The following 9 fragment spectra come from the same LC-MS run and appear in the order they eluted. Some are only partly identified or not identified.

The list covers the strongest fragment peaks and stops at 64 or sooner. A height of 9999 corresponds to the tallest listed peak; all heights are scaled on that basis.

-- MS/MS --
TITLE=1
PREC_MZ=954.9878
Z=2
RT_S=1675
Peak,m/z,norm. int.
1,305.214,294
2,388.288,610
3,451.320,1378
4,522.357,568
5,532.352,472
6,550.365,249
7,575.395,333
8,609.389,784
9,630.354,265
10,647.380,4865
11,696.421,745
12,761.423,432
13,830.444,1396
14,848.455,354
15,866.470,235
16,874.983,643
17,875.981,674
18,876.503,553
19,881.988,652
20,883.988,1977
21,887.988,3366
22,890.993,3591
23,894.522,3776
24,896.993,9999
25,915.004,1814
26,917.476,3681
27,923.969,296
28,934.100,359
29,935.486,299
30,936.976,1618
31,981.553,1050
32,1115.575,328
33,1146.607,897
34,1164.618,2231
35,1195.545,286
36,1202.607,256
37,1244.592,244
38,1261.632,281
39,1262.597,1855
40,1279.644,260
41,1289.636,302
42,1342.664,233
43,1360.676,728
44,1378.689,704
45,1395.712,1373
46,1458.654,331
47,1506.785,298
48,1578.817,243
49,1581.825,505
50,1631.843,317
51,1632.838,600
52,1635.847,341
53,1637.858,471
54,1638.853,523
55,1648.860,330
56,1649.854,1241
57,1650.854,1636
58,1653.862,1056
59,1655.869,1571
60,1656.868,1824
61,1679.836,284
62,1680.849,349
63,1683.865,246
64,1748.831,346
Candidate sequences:
- (tmtpro)-ARDGGSS(ph)PTSSAK(tmtpro) [80%]
- (tmtpro)-ARDGGS(ph)SPTSSAK(tmtpro) [20%]
Too few site-determining ions to place the modification firmly.
Explained peaks (first sequence):
305.214,cleaved tag
451.320,y1
522.357,y2
532.352,b2
609.389,y3
630.354,b3-NH3
647.380,b3
696.421,y4
761.423,b5
830.444,b6-H2O
848.455,b6
876.503,y6-H2O
894.522,y6
917.476,b7-H3PO4
1115.575,b9-H3PO4
1164.618,y10-H3PO4
1195.545,b9-H2O
1202.607,b10-H3PO4
1244.592,y10-H2O
1262.597,y10
1279.644,y11-H3PO4
1289.636,b11-H3PO4
1360.676,b12-H3PO4
1458.654,b12

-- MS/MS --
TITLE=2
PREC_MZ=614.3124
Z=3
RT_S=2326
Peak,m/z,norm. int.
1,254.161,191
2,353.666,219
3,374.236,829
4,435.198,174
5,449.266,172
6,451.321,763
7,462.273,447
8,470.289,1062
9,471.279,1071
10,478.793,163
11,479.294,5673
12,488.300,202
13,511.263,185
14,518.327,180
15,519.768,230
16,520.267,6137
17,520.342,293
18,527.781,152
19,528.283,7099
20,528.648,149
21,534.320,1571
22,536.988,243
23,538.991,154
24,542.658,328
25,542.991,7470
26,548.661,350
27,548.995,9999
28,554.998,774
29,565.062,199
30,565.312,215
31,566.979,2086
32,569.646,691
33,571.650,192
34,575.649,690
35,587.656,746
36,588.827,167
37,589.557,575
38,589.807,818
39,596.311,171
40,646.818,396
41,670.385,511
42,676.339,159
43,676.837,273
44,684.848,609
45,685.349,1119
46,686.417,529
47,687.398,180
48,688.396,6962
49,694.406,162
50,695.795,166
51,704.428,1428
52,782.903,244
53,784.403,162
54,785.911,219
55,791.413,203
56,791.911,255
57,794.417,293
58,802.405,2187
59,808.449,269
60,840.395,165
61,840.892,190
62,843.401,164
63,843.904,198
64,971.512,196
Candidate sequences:
- (tmtpro)-NVTS(ph)PRPSS(ph)K(tmtpro) [80%]
- (tmtpro)-NVTS(ph)PRPS(ph)SK(tmtpro) [15%]
Too few site-determining ions to place the modification firmly.
Explained peaks (first sequence):
254.161,PR internal
451.321,y1
471.279,b6-H3PO4^2+
479.294,y6-H3PO4^2+
511.263,b6-H2O^2+
518.327,b2
519.768,y6-NH3^2+
520.267,b6^2+
520.342,y2-H3PO4
528.283,y6^2+
646.818,b9-H3PO4^2+
688.396,b4-H3PO4
704.428,y4-H3PO4
802.405,y4

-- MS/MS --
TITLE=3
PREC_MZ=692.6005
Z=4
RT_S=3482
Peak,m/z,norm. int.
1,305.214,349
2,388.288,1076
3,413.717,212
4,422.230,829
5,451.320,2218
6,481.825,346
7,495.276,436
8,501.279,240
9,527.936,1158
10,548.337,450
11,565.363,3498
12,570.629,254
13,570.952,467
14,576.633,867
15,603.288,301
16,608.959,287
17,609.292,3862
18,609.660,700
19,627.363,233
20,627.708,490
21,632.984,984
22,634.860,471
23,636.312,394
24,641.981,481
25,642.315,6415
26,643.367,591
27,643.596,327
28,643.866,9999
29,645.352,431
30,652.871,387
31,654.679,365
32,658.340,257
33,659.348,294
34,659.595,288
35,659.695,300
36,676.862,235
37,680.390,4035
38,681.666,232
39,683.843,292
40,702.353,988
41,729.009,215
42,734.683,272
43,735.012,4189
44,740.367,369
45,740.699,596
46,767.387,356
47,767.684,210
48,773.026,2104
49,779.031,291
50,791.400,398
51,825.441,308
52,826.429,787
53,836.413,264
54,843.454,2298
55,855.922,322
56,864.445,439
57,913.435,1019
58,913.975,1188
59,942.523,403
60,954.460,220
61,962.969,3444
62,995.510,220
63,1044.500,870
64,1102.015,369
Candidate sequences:
- (tmtpro)-RK(tmtpro)S(ph)YENDEDVYDNK(tmtpro) [95%]
Explained peaks:
305.214,cleaved tag
413.717,y4-NH3^2+
422.230,y4^2+
451.320,y1
481.825,b3-H3PO4^2+
527.936,b7^3+
548.337,y2-NH3
565.363,y2
570.952,b8^3+
609.292,b9^3+
642.315,b10^3+
676.862,b5^2+
680.390,y3
735.012,b12^3+
773.026,b13^3+
791.400,b7^2+
825.441,y4-H2O
826.429,y4-NH3
843.454,y4
855.922,b8^2+
864.445,b9-H3PO4^2+
913.435,b9^2+
913.975,b10-H3PO4^2+
942.523,y5
954.460,b10-NH3^2+
962.969,b10^2+
995.510,b11-H3PO4^2+
1044.500,b11^2+
1102.015,b12^2+

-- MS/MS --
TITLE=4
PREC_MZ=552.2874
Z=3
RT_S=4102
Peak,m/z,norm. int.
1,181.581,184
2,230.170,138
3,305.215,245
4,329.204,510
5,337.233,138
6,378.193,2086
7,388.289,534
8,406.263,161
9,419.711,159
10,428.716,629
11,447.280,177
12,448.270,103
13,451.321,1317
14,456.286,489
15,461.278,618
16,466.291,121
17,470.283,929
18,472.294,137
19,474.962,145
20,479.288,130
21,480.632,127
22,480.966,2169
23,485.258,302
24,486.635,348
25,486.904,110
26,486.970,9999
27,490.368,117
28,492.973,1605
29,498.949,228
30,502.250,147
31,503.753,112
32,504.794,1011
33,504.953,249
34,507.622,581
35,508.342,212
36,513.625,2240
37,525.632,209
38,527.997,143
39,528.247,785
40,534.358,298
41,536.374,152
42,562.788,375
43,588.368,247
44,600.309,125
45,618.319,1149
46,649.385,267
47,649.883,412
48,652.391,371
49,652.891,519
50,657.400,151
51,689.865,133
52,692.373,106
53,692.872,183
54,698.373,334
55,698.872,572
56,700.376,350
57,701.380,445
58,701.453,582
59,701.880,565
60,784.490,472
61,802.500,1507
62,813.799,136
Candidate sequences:
- (tmtpro)-TLS(ph)LTHS(ph)K(tmtpro) [85%]
- (tmtpro)-T(ph)LSLTHS(ph)K(tmtpro) [5%]
- (tmtpro)-TLSLT(ph)HS(ph)K(tmtpro) [5%]
Too few site-determining ions to place the modification firmly.
Explained peaks (first sequence):
305.215,cleaved tag
329.204,y3-H3PO4^2+
378.193,y3^2+
406.263,b1
419.711,y4-H2O^2+
428.716,y4^2+
451.321,y1
470.283,b6-H3PO4^2+
485.258,y5^2+
588.368,b3-H3PO4
600.309,y2-H2O
618.319,y2
657.400,y3-H3PO4
701.453,b4-H3PO4
802.500,b5-H3PO4

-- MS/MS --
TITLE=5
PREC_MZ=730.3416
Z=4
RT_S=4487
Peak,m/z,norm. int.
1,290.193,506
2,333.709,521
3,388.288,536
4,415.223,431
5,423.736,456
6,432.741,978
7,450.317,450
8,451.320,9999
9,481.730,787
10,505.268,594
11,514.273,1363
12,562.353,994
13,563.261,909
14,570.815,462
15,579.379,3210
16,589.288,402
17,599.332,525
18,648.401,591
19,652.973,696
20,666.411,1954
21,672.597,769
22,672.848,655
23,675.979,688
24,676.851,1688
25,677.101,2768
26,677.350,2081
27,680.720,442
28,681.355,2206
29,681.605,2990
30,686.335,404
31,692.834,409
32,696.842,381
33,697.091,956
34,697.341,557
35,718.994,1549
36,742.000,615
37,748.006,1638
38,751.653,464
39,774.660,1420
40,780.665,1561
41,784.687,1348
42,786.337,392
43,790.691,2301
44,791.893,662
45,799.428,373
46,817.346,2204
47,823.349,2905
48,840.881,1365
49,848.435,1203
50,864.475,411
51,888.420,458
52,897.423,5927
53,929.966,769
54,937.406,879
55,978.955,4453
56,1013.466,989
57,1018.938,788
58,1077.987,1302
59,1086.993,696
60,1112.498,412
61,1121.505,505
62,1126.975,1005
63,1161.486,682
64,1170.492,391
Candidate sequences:
- (tmtpro)-HLEDLERSNS(ph)DIYS(ph)ESQK(tmtpro) [55%]
- (tmtpro)-HLEDLERS(ph)NSDIYS(ph)ESQK(tmtpro) [45%]
Too few site-determining ions to place the modification firmly.
Explained peaks (first sequence):
290.193,y2^2+
333.709,y3^2+
432.741,y5-H3PO4^2+
451.320,y1
481.730,y5^2+
514.273,y6-H3PO4^2+
562.353,y2-NH3
563.261,y6^2+
570.815,y7-H3PO4^2+
579.379,y2
599.332,b7^2+
648.401,y3-H2O
652.973,b13^3+
666.411,y3
751.653,b15^3+
780.665,b16^3+
791.893,b11-H3PO4^2+
799.428,b4
823.349,b17^3+
840.881,b11^2+
848.435,b12-H3PO4^2+
864.475,y5-H3PO4
888.420,b12-H2O^2+
897.423,b12^2+
929.966,b13-H3PO4^2+
978.955,b13^2+
1013.466,b14-H3PO4^2+
1077.987,b15-H3PO4^2+
1121.505,b16-H3PO4^2+
1126.975,b15^2+
1161.486,b16-H2O^2+
1170.492,b16^2+

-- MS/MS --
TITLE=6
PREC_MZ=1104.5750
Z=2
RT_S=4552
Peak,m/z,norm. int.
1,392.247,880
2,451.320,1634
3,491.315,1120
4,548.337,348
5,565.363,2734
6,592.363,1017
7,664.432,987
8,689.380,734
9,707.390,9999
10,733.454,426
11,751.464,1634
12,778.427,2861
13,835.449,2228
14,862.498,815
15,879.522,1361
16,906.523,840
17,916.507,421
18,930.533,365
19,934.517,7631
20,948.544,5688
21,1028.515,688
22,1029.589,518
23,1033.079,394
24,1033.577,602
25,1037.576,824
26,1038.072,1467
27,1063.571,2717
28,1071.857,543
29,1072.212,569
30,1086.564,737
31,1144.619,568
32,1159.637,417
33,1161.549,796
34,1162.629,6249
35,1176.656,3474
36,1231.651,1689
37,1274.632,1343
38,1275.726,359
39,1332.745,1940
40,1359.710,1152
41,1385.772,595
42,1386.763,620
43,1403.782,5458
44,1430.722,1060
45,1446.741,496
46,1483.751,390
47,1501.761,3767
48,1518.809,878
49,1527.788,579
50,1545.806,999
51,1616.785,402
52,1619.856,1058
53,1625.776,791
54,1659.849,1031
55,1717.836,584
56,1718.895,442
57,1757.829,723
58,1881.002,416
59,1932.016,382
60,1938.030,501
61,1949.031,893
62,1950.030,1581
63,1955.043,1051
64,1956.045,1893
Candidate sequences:
- (tmtpro)-SVTDAGVIDS(ph)QSVNK(tmtpro) [99%]
Explained peaks:
392.247,b1
451.320,y1
491.315,b2
548.337,y2-NH3
565.363,y2
592.363,b3
664.432,y3
689.380,b4-H2O
707.390,b4
733.454,y4-H2O
751.464,y4
778.427,b5
835.449,b6
862.498,y5-NH3
879.522,y5
906.523,a7
916.507,b7-H2O
934.517,b7
948.544,y6-H3PO4
1028.515,y6-H2O
1029.589,b8-H2O
1063.571,y7-H3PO4
1144.619,b9-H2O
1161.549,y7
1162.629,b9
1176.656,y8-H3PO4
1231.651,b10-H3PO4
1274.632,y8
1275.726,y9-H3PO4
1332.745,y10-H3PO4
1359.710,b11-H3PO4
1403.782,y11-H3PO4
1430.722,y10
1446.741,b12-H3PO4
1483.751,y11-H2O
1501.761,y11
1518.809,y12-H3PO4
1545.806,b13-H3PO4
1616.785,y12
1619.856,y13-H3PO4
1625.776,b13-H2O
1659.849,b14-H3PO4
1717.836,y13
1757.829,b14

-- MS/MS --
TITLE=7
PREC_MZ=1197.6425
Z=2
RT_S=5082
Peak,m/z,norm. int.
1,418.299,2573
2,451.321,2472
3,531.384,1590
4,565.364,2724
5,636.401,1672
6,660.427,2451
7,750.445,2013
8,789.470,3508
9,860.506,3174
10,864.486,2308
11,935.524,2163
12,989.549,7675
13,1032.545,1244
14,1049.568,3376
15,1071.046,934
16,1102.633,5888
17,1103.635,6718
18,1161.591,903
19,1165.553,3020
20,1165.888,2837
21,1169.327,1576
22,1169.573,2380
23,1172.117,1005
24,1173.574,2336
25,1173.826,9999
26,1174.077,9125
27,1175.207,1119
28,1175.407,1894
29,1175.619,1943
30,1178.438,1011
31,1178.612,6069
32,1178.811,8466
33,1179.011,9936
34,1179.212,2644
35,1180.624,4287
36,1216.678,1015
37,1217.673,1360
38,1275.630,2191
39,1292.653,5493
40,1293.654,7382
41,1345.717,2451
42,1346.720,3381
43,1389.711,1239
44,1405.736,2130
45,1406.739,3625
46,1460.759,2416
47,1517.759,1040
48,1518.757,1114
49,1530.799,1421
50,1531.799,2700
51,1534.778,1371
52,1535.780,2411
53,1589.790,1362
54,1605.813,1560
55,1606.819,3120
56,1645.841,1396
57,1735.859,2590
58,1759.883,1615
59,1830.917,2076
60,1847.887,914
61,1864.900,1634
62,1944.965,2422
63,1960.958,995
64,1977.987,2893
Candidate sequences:
- (tmtpro)-ILEEAEINENANNANK(tmtpro) [99%]
Explained peaks:
418.299,b1
451.321,y1
531.384,b2
565.364,y2
636.401,y3
660.427,b3
750.445,y4
789.470,b4
860.506,b5
864.486,y5
935.524,y6
989.549,b6
1032.545,y7-NH3
1049.568,y7
1102.633,b7
1103.635,b7 13C
1161.591,y8-NH3
1178.612,y8
1216.678,b8
1217.673,b8 13C
1275.630,y9-NH3
1292.653,y9
1293.654,y9 13C
1345.717,b9
1346.720,b9 13C
1405.736,y10
1406.739,y10 13C
1517.759,y11-NH3
1518.757,y11-NH3 13C
1530.799,b11
1534.778,y11
1535.780,y11 13C
1605.813,y12

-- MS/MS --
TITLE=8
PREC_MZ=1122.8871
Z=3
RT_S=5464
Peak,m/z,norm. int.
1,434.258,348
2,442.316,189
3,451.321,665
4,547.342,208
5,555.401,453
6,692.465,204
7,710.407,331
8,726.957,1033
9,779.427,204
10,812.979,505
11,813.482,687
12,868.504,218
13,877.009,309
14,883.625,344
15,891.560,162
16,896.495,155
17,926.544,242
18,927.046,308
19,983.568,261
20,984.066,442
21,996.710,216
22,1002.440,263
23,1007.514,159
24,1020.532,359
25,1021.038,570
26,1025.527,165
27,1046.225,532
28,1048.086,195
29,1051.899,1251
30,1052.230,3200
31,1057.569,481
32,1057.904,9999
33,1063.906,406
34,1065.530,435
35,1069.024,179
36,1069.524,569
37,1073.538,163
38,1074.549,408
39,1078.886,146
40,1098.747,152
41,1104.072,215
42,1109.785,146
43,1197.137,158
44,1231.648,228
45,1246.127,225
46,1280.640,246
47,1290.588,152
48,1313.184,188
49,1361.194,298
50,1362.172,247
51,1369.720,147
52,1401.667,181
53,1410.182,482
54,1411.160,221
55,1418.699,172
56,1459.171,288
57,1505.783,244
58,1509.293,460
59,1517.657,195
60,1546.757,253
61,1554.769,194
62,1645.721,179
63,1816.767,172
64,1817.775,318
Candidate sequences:
- (tmtpro)-EIYS(ph)NNS(ph)ENVQGDNNDIIK(tmtpro)K(tmtpro) [99%]
Explained peaks:
434.258,b1
442.316,y2^2+
451.321,y1
547.342,b2
555.401,y4^2+
710.407,b3
726.957,y7^2+
779.427,b4-H3PO4
812.979,y9^2+
813.482,y9^2+ 13C
868.504,y10-NH3^2+
877.009,y10^2+
883.625,y2
926.544,y11^2+
927.046,y11^2+ 13C
983.568,y12^2+
984.066,y12^2+ 13C
996.710,y3
1007.514,b6-H3PO4
1048.086,y13^2+
1109.785,y4
1401.667,y18-H2O^2+
1816.767,b13-H3PO4
1817.775,b13-H3PO4 13C

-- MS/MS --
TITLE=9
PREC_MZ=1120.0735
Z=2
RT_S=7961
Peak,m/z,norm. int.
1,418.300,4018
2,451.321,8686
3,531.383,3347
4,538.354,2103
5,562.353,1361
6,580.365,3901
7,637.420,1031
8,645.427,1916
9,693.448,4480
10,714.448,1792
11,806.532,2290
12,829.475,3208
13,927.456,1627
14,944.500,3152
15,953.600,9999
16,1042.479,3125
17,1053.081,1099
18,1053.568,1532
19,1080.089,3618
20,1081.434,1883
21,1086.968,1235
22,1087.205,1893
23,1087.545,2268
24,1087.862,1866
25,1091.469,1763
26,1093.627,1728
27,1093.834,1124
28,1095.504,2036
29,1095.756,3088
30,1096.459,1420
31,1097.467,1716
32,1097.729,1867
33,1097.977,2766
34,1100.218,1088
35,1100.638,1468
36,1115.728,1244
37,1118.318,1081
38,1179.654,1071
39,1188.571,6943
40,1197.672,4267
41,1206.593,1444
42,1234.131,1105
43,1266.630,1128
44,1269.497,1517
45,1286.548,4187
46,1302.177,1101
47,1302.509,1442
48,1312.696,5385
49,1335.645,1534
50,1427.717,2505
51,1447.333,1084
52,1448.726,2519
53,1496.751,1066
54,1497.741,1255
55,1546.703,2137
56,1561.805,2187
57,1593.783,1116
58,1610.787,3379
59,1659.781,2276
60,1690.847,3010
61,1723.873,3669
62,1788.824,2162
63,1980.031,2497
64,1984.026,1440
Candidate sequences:
- (tmtpro)-IINS(ph)DDEDFLLEK(tmtpro) [99%]
Explained peaks:
418.300,b1
451.321,y1
531.383,b2
562.353,y2-H2O
580.365,y2
645.427,b3
693.448,y3
714.448,b4-H3PO4
806.532,y4
829.475,b5-H3PO4
927.456,b5
944.500,b6-H3PO4
953.600,y5
1042.479,b6
1179.654,y7-H2O
1188.571,b8-H3PO4
1197.672,y7
1286.548,b8
1312.696,y8
1335.645,b9-H3PO4
1427.717,y9
1448.726,b10-H3PO4
1496.751,y10-H3PO4
1546.703,b10
1561.805,b11-H3PO4
1610.787,y11-H3PO4
1659.781,b11
1690.847,b12-H3PO4
1723.873,y12-H3PO4
1788.824,b12

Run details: The sample analysed here came from Plasmodium falciparum 3D7. Sample conditions: strain: 3D7; material: schizonts; treatment: compound 2 for 2 h then washout for 15 min; extract: phosphopeptides (SMOAC TiO2 and Fe-NTA), high pH reversed-phase fraction; tmt mix: PKG-GFP control, pkg T695A and pkg T695E lines (rapamycin treated), 3 biological x 2 technical replicates; fraction: 4. Protease used: trypsin. Instrument used: Orbitrap Eclipse. Fragmentation used: CID.